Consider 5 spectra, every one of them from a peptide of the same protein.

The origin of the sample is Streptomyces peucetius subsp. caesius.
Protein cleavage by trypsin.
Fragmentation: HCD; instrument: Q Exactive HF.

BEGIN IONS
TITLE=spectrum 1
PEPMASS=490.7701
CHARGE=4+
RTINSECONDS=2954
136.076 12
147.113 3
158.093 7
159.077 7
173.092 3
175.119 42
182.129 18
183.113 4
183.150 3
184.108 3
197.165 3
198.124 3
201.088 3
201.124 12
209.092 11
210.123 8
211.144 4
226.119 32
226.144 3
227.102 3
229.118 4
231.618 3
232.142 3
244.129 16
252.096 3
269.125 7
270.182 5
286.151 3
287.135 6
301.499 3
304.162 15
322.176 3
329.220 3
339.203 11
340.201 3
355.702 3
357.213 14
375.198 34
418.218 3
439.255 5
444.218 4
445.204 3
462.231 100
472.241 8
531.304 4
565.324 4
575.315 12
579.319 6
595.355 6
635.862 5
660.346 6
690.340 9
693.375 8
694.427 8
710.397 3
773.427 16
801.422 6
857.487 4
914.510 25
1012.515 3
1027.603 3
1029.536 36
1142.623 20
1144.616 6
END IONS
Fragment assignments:
ion	m/z
y1	175.119
y2	304.162
y3	375.198
y4	462.231
y4^2+	231.618
y5	575.315
y6	690.340
b2	244.129
b3	357.213
b4	472.241
b10^2+	579.319
b11^2+	635.862
b12^2+	693.375
y1-17	158.093
y2-18	286.151
y2-17	287.135
y4-18	444.218
y4-17	445.204
y16-17^2+	914.510
b2-18	226.119
b2-17	227.102
b3-18	339.203
a3	329.220
int. SA	159.077
int. AE-28	173.092
int. IS-18	183.113
int. PL-28	183.150
int. AE	201.088
int. IS	201.124
int. PL	211.144
int. LD	229.118
int. PLLD	439.255
imm(Y)	136.076
Peptide call: DKLDGYVRPLLDISAER - 99%

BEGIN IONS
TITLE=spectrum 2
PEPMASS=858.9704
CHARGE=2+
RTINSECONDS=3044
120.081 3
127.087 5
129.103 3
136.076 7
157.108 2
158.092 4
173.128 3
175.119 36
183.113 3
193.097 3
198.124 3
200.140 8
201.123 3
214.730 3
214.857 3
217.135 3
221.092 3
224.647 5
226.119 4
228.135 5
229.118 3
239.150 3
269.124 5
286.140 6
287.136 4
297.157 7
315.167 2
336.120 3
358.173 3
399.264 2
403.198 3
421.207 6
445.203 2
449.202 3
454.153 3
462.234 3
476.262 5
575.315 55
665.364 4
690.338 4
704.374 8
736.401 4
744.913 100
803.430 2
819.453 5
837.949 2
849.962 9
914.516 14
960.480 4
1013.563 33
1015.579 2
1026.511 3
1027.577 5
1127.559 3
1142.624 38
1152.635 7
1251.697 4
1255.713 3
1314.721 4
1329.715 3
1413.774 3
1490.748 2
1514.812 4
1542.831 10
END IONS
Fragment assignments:
ion	m/z
y1	175.119
y4	462.234
y5	575.315
y6	690.338
y7	803.430
y9	1013.563
y13^2+	744.913
b2	229.118
b3	286.140
b4	449.202
b6	704.374
b8	914.516
b10	1142.624
b11	1255.713
b13	1413.774
b14	1542.831
y1-18	157.108
y1-17	158.092
y2-17	287.136
y3-17	358.173
y4-17	445.203
y10-17	1152.635
y11-17	1251.697
y13-17^2+	736.401
a2	201.123
a4	421.207
parent-18^2+	849.962
int. GY-28	193.097
int. GY	221.092
int. DGY	336.120
int. GYVR	476.262
imm(Y)	136.076
Peptide call: LDGYVRPLLDISAER - 99%

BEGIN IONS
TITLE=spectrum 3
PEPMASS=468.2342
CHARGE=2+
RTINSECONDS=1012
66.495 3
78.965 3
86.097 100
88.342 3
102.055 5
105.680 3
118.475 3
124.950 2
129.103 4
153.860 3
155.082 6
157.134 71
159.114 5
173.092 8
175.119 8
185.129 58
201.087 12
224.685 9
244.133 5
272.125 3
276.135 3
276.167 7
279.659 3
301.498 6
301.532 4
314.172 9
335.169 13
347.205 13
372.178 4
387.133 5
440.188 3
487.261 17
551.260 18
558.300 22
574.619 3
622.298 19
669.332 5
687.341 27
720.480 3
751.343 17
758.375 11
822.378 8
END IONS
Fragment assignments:
ion	m/z
y1	175.119
y2	276.167
y3	347.205
y5	551.260
y5^2+	276.135
y6	622.298
y7	751.343
y8	822.378
b2	185.129
b3	314.172
y5-64	487.261
y5-64^2+	244.133
y6-64	558.300
y7-64	687.341
y8-64	758.375
a2	157.134
int. AT-18	155.082
int. AT	173.092
int. AE	201.087
int. AEA	272.125
imm(L/I)	86.097
imm(E)	102.055
Peptide call: LAEAGM[Oxidation]ATR - 99%

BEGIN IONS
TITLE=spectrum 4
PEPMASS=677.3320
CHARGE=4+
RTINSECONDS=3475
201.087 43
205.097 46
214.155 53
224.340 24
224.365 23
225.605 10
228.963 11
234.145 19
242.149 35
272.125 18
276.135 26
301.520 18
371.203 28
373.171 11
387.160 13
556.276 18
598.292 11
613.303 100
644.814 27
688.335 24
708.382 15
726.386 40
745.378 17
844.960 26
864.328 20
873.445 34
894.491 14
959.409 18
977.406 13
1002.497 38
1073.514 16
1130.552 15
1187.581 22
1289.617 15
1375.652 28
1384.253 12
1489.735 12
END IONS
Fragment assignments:
ion	m/z
y2	234.145
y3	371.203
y5	556.276
y6	613.303
y7	726.386
y8	873.445
y9	1002.497
y11	1130.552
y12	1187.581
y13^2+	644.814
y14	1375.652
y14^2+	688.335
b2	205.097
b3	276.135
b9	864.328
b10	977.406
y7-18	708.382
b4-18	387.160
b10-18	959.409
int. AE	201.087
int. IQ-28	214.155
int. IQ	242.149
int. AEA	272.125
int. SDGI	373.171
Peptide call: GFAEAESDGIIQISTGGAEFLGGQHSK - 99%

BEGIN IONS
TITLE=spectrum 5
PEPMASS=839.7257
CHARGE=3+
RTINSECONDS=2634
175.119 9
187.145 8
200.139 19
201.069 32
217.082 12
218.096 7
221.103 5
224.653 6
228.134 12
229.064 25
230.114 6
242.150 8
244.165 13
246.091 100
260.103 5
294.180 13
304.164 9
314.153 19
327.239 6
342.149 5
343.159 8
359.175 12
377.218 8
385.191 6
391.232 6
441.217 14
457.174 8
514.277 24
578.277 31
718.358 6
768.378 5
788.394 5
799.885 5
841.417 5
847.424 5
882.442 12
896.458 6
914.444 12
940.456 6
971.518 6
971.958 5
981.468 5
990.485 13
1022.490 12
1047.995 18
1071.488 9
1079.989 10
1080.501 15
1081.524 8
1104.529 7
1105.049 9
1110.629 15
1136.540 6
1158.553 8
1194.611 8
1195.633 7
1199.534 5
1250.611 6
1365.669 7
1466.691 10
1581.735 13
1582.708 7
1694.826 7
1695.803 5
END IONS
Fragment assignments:
ion	m/z
y2	294.180
y3	441.217
y4	578.277
y12^2+	718.358
y13^2+	799.885
y15^2+	914.444
y16^2+	971.958
y17^2+	1022.490
y18^2+	1079.989
y19^2+	1136.540
b2	246.091
b3	359.175
y3-64	377.218
y4-64	514.277
y8-64	896.458
y13-17	1581.735
y15-64^2+	882.442
y17-64^2+	990.485
y18-64^2+	1047.995
y18-17^2+	1071.488
b2-17	229.064
b3-17	342.149
b4-17	457.174
a2	218.096
int. NL-28	200.139
int. DT	217.082
int. NL	228.134
int. TQ	230.114
int. NLD	343.159
Peptide call: MNLDTDTQYAFTRPVADHM[Oxidation]FK - 99%

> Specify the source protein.
Fructose-bisphosphate aldolase (fbaA, A0ABY6I8X1).

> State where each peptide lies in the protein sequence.
GFAEAESDGIIQISTGGAEFLGGQHSK (40-66), DKLDGYVRPLLDISAER (100-116), LDGYVRPLLDISAER (102-116), MNLDTDTQYAFTRPVADHMFK (270-290), LAEAGMATR (316-324).

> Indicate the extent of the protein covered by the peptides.
74 of 340 amino acid residues (22%).